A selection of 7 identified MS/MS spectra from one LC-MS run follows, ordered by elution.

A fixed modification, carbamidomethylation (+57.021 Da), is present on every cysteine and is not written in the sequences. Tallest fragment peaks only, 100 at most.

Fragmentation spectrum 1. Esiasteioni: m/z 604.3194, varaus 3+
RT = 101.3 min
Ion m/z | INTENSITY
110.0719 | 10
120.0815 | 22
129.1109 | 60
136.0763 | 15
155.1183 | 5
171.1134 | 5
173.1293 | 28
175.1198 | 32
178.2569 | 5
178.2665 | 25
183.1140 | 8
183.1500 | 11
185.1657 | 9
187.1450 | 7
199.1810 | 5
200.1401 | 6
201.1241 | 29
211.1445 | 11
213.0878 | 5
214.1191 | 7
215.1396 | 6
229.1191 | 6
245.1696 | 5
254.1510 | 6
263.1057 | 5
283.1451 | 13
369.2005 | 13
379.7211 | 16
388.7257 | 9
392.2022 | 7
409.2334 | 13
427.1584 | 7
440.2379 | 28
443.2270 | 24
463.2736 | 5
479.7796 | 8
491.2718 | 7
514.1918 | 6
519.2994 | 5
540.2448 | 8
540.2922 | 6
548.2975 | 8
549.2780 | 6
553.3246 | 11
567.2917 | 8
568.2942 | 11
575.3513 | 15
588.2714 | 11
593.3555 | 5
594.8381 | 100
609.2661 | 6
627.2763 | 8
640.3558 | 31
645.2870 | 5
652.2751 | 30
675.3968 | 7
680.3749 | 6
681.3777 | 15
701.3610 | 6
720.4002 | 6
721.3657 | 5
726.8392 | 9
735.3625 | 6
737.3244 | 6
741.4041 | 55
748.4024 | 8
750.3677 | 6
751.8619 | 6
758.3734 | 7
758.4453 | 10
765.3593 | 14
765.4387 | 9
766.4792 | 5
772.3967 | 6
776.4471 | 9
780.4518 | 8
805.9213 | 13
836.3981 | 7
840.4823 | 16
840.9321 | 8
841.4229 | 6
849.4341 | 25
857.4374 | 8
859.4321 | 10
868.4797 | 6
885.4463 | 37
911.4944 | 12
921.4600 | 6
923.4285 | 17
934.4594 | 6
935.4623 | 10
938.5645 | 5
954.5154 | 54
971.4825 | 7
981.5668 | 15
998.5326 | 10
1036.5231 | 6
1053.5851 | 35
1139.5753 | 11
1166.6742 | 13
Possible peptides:
1. ISN[+0.9840]GGGGTIVNVTSIAGHR | highly likely
Modifications: deamidation on N3
Explained intensity: 34%
Precursor neutral mass: 1809.936 Da
Stretches of unproven order: G4-T8, G17-H18
Ions assigned: imm(H) (110.0719); a2 (173.1293); y1 (175.1198); b2-H2O (183.1140); b2 (201.1241); y3 (369.2005); y4 (440.2379); y5 (553.3246); b8-H2O (627.2763); y6 (640.3558); b8 (645.2870); y7 (741.4041); y16(2+) (748.4024); b9 (758.3734); y17(2+) (805.9213); y8 (840.4823); y18-NH3(2+) (840.9321); y18(2+) (849.4341); b10 (857.4374); y9 (954.5154); b11 (971.4825); y10 (1053.5851); y11 (1166.6742)

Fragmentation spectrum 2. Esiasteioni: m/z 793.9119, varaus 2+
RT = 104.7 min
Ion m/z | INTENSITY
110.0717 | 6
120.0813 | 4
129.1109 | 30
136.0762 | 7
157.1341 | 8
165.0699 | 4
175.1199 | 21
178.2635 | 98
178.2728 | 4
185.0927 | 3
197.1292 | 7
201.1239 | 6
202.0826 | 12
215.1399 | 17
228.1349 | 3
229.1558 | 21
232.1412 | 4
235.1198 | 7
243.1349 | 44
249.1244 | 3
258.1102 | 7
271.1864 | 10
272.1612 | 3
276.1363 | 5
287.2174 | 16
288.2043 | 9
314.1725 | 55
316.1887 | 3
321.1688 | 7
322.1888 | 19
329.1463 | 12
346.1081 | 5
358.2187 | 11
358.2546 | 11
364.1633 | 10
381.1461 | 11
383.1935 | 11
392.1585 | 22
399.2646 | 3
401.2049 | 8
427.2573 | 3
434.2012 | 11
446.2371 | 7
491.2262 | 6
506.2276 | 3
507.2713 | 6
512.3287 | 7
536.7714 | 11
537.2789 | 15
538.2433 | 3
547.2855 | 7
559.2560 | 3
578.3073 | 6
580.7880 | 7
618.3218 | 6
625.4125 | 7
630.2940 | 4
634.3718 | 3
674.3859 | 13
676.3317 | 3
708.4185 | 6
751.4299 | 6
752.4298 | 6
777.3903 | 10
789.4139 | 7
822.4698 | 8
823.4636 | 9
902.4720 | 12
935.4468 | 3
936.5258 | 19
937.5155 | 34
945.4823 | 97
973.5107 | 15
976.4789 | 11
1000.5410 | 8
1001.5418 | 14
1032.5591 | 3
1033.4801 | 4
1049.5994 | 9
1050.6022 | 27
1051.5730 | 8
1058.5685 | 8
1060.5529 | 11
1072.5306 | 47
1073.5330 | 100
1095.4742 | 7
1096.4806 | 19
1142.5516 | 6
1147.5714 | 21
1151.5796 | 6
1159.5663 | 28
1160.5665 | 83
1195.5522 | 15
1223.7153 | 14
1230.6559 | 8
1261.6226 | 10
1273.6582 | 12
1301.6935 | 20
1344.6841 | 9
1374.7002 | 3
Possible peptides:
1. IEAISPGEDGTVEIR at M+1 | almost certain
Modifications: none
Explained intensity: 31%
Precursor neutral mass: 1585.809 Da (M+1 peak)
Stretches of unproven order: I1-E2, P6-E8, G10-E13
Ions assigned: y1 (175.1199); a2 (215.1399); b2 (243.1349); y2 (288.2043); b3 (314.1725); a4 (399.2646); b4 (427.2573); y10(2+) (536.7714); y6 (674.3859); y7 (789.4139); y10 (1072.5306); y10 isotope (1073.5330); y11 (1159.5663); y11 isotope (1160.5665)

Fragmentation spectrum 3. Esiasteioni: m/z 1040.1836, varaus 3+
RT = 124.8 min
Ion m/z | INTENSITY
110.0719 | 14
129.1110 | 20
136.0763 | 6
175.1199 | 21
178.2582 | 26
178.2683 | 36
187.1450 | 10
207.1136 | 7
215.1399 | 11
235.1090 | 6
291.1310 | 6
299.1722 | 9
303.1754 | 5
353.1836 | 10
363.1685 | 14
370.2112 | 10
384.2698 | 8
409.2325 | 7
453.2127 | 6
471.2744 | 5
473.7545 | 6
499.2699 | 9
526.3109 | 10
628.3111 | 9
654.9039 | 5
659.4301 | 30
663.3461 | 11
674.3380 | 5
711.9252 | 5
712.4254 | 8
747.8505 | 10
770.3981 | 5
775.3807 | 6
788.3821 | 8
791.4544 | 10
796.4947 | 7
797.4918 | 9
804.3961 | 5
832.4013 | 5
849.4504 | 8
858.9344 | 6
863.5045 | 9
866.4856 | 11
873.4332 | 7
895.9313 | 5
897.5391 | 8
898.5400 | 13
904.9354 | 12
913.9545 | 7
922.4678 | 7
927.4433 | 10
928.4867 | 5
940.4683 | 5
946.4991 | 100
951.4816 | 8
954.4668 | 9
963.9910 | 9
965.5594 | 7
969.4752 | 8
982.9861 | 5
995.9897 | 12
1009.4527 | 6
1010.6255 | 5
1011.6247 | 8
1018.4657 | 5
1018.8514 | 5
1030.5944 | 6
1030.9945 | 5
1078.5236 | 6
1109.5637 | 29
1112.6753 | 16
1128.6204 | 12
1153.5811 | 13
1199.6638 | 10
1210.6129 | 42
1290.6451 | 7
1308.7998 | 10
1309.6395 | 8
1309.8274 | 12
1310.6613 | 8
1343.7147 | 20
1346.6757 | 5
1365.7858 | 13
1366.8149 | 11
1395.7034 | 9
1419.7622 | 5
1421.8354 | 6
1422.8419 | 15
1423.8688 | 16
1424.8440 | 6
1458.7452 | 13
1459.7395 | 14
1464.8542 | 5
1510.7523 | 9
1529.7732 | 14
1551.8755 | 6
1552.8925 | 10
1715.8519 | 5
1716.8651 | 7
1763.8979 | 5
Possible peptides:
1. TLFHEFGHALHGM[+15.9949]LSNVTYPSVSGTGVSR at M+1 | almost certain
Modifications: oxidation on M13
Explained intensity: 37%
Precursor neutral mass: 3117.529 Da (M+1 peak)
Stretches of unproven order: T1-L2, F3-H4, H8-L10, S15-N16, S21-V22, S23-S28
Ions assigned: imm(H) (110.0719); imm(Y) (136.0763); y1 (175.1199); a2 (187.1450); b2 (215.1399); a4 (471.2744); y10(2+) (473.7545); b4 (499.2699); b5 (628.3111); y7 (663.3461); b12(2+) (674.3380); b13(2+) (747.8505); b6 (775.3807); b14(2+) (804.3961); b7 (832.4013); y9 (849.4504); b16-H2O(2+) (895.9313); b16(2+) (904.9354); y10-H2O (928.4867); y10 (946.4991); b17(2+) (954.4668); y19(2+) (982.9861); b18-H2O(2+) (995.9897); y11 (1109.5637); b10 (1153.5811); y12 (1210.6129); b11 (1290.6451); y15 (1510.7523); y18-CH4SO (1763.8979)

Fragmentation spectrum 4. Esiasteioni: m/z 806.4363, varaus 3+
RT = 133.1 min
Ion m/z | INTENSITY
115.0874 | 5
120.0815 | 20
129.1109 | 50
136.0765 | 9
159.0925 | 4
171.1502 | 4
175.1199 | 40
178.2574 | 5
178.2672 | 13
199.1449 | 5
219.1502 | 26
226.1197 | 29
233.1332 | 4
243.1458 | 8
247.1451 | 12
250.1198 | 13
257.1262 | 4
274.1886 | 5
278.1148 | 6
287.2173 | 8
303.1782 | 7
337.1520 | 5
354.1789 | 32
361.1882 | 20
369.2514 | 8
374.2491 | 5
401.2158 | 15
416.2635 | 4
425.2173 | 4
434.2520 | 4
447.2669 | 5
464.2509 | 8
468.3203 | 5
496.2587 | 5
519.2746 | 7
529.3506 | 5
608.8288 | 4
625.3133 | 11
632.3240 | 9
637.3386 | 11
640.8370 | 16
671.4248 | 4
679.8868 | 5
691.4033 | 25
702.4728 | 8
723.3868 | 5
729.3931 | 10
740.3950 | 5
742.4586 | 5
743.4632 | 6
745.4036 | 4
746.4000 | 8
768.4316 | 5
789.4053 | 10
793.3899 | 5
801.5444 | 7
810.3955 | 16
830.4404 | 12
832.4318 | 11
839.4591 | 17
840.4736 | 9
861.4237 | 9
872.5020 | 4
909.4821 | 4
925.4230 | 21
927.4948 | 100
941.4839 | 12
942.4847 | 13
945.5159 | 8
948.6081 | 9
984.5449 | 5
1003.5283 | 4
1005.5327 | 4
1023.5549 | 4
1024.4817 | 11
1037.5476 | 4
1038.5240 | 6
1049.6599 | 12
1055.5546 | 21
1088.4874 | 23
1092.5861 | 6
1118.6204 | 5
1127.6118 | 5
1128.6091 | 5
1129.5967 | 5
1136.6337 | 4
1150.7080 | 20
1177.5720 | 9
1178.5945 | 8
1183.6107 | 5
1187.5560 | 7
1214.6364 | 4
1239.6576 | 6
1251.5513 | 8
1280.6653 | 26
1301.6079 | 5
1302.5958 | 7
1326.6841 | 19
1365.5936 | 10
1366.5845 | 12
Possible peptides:
1. VVLGVEGGGAPSLPQQPTGGTLPER at M+1 | almost certain
Modifications: none
Explained intensity: 38%
Precursor neutral mass: 2416.287 Da (M+1 peak)
Stretches of unproven order: L3-G4, E6-G9, P11-S12, G19-L22, P23-E24
Ions assigned: a2 (171.1502); y1 (175.1199); b2 (199.1449); int(GAP) (226.1197); int(PQQ) (354.1789); b4 (369.2514); y3 (401.2158); y9(2+) (464.2509); b5 (468.3203); y10-H2O(2+) (519.2746); y12-NH3(2+) (632.3240); y12(2+) (640.8370); y7 (729.3931); b9 (768.4316); y8 (830.4404); b10 (839.4591); y9-H2O (909.4821); y9 (927.4948); b12-H2O (1005.5327); b12 (1023.5549); y10-H2O (1037.5476); y10-NH3 (1038.5240); y10 (1055.5546); b13-H2O (1118.6204); b13 (1136.6337); y11 (1183.6107); y12 (1280.6653)

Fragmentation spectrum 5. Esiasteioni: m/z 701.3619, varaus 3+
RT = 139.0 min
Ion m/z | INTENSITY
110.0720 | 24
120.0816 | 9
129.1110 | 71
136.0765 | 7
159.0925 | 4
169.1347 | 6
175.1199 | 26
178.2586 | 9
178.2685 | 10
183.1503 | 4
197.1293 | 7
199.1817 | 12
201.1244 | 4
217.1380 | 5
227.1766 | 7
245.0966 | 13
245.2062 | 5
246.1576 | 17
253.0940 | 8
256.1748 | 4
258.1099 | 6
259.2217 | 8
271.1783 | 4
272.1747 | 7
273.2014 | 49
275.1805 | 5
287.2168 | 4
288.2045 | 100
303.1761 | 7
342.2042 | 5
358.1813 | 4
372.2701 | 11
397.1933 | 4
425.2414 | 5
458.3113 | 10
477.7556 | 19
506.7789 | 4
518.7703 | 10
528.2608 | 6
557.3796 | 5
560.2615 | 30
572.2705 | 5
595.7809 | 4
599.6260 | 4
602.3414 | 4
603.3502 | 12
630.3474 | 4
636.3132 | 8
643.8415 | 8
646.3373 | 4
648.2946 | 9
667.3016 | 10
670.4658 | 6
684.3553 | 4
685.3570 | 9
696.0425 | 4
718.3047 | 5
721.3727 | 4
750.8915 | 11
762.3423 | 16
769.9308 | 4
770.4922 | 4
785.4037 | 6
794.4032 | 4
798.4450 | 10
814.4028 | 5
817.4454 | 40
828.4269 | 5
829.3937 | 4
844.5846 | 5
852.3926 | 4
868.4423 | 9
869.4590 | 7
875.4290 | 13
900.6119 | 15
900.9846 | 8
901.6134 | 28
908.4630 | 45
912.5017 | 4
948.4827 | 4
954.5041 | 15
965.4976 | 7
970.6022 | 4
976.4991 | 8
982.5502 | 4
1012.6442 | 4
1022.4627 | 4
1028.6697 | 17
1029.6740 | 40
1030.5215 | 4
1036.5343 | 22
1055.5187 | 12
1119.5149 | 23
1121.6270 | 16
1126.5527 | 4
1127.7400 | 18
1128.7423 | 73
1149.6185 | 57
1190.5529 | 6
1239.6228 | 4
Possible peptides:
1. LLDAGASGIIAPM[+15.9949]INSAEDAR at M+1 | almost certain
Modifications: oxidation on M13
Explained intensity: 17%
Precursor neutral mass: 2101.064 Da (M+1 peak)
Stretches of unproven order: A4-G8, S16-D19
Ions assigned: y1 (175.1199); a2 (199.1817); b2 (227.1766); y2 (246.1576); b3 (342.2042); y10-CH4SO(2+) (528.2608); y10(2+) (560.2615); y11(2+) (595.7809); y6 (648.2946); b8 (685.3570); y7 (762.3423); b9 (798.4450); y8 (875.4290); y9 (1022.4627); y10-CH4SO (1055.5187); y10 (1119.5149); y11-CH4SO (1126.5527); y11 (1190.5529)

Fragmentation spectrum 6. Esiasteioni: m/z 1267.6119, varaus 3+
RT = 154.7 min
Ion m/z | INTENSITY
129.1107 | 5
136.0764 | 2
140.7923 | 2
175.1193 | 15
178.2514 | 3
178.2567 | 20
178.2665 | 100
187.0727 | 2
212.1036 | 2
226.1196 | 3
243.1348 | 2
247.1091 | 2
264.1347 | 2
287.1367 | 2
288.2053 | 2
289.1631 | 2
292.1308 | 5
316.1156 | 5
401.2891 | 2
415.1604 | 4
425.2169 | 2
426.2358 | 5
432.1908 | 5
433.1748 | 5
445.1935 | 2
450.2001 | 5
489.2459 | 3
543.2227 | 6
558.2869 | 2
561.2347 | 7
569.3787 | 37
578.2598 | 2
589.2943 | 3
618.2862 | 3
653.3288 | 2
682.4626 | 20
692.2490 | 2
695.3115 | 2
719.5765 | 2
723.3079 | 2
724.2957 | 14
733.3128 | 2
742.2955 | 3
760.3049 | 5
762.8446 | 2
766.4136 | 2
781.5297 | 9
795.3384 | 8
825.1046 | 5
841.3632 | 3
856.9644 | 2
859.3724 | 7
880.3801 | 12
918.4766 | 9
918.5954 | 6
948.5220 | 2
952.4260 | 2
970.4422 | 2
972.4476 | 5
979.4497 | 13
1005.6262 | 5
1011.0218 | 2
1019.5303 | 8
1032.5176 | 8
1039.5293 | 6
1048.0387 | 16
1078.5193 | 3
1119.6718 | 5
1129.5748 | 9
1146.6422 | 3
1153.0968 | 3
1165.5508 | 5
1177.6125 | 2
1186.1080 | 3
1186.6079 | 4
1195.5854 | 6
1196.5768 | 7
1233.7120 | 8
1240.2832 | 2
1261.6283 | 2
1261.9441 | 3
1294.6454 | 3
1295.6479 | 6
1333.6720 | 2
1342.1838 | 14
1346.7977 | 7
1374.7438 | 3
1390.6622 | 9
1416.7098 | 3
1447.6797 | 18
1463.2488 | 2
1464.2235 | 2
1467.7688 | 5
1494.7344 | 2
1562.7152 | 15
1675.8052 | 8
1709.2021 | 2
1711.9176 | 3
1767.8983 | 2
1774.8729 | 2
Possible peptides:
1. QYGTQYASAM[+15.9949]PTNLYGPNDSYDLNNSHVLPALIR at M+1 | almost certain
Modifications: oxidation on M10
Explained intensity: 42%
Precursor neutral mass: 3799.814 Da (M+1 peak)
Stretches of unproven order: Q1-Y2, G3-T4, Y6-A7, S8-A9, P11-N13, P17-D19, S20-D22, P30-A31
Ions assigned: imm(Y) (136.0764); y1 (175.1193); int(PN) (212.1036); a2 (264.1347); int(GTQ) (287.1367); y2 (288.2053); b2 (292.1308); y3 (401.2891); int(PTNL) (426.2358); b4-H2O (432.1908); b4-NH3 (433.1748); b4 (450.2001); b5-NH3 (561.2347); y5 (569.3787); b5 (578.2598); y6 (682.4626); b6-H2O (723.3079); b6-NH3 (724.2957); y7 (781.5297); b7-NH3 (795.3384); y8 (918.5954); b9-H2O (952.4260); b9 (970.4422); y9 (1005.6262); y18-NH3(2+) (1011.0218); y18(2+) (1019.5303); y19-NH3(2+) (1039.5293); y19(2+) (1048.0387); y10 (1119.6718); y20(2+) (1129.5748); y21-NH3(2+) (1177.6125); y21(2+) (1186.1080); y21(2+) isotope (1186.6079); y11 (1233.7120); y24-NH3(2+) (1333.6720); y24(2+) (1342.1838); y12 (1346.7977); y27(2+) (1494.7344); y30(2+) (1675.8052); y15 (1711.9176)

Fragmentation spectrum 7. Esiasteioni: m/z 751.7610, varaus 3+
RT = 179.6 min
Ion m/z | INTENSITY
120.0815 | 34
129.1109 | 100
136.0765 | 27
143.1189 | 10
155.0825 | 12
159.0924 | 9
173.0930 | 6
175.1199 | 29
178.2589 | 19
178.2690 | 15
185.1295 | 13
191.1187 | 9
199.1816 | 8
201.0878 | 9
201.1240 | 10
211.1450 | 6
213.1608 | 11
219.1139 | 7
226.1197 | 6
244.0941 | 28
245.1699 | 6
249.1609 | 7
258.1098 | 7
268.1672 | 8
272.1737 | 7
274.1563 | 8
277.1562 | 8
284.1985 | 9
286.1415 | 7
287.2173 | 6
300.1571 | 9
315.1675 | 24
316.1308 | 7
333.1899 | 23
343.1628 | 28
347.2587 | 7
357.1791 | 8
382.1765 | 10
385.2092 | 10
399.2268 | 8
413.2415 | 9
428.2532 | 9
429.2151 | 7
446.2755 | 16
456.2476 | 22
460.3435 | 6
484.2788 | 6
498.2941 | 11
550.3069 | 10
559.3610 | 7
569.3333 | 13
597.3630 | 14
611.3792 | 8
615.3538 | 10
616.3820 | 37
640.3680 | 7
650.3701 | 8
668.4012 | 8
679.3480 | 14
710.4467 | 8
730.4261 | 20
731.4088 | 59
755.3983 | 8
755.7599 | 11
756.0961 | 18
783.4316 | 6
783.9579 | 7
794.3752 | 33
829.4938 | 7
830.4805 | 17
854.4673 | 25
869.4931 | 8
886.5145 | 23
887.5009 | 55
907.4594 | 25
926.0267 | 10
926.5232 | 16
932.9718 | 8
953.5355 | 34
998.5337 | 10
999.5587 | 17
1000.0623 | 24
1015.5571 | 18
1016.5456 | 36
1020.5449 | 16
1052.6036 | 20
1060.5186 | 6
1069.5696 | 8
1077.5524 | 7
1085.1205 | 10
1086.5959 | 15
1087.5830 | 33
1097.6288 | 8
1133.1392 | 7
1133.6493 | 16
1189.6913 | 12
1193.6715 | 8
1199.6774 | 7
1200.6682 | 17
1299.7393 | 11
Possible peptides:
1. AGDVILADVVVLAEGVN[+0.9840]GLLGTR at M+1 | highly likely
Modifications: deamidation on N17
Explained intensity: 44%
Precursor neutral mass: 2252.261 Da (M+1 peak)
Stretches of unproven order: A1-D3, G21-T22
Ions assigned: y1 (175.1199); b3 (244.0941); int(AEG) (258.1098); int(VLA) (284.1985); int(ADV) (286.1415); int(LAD) (300.1571); a4 (315.1675); y3 (333.1899); b4 (343.1628); int(AEGV) (357.1791); int(GDVI) (385.2092); int(LADV) (399.2268); int(ILAD) (413.2415); a5 (428.2532); y4 (446.2755); b5 (456.2476); y5 (559.3610); b6 (569.3333); y6 (616.3820); b7 (640.3680); y13(2+) (650.3701); y7 (731.4088); b8 (755.3983); y8 (830.4805); b9 (854.4673); y9-H2O (869.4931); y9 (887.5009); b10 (953.5355); y10-H2O (998.5337); y10 (1016.5456); b11 (1052.6036); y11-H2O (1069.5696); y11 (1087.5830); y12 (1200.6682); y13 (1299.7393)

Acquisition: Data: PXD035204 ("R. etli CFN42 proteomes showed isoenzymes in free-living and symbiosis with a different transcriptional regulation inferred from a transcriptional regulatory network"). The sample was prepared from Rhizobium etli CFN 42. Sample conditions: strain: CFN42; material: bacteroids from root nodules; setting: symbiosis with Phaseolus vulgaris; time: 18 days post-inoculation. Digestion of the proteins employed trypsin. Fragmentation was carried out by HCD, with LTQ as the instrument.